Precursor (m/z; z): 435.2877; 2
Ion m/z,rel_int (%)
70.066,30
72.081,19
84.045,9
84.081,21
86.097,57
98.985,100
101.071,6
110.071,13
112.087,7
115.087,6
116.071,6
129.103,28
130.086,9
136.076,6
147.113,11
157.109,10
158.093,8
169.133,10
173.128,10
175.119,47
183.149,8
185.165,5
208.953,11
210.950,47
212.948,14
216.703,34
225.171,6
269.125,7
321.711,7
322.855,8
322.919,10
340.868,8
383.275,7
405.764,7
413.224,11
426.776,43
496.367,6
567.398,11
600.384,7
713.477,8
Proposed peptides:
  RLLLAQR	0.98
Matched intensity: 34%
Organism: Mus musculus
Residues the ladder does not order: none
What each peak is:
y1 +R: 175.119
y5: 600.384
y6 +L: 713.477
b3 +RLL: 383.275
b4 +L: 496.367
b5 +A: 567.398
y1-H2O: 157.109
y1-NH3: 158.093
parent-NH3++: 426.776
imm(Q-NH3): 84.045
imm(L/I): 86.097
imm(Q): 101.071
imm(R-NH3): 112.087

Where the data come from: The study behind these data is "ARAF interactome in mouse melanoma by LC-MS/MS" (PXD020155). The sample material stems from Mus musculus. Sample conditions: strain: NRAS-mutated mouse melanoma cells; material: cultured melanoma cells; medium: HAM F-12 with 10% fetal bovine serum; extract: anti-ARAF immunoprecipitation, on-bead tryptic digest. Proteins were subjected to digestion with trypsin. Spectra from Q Exactive HF-X, fragmentation method HCD.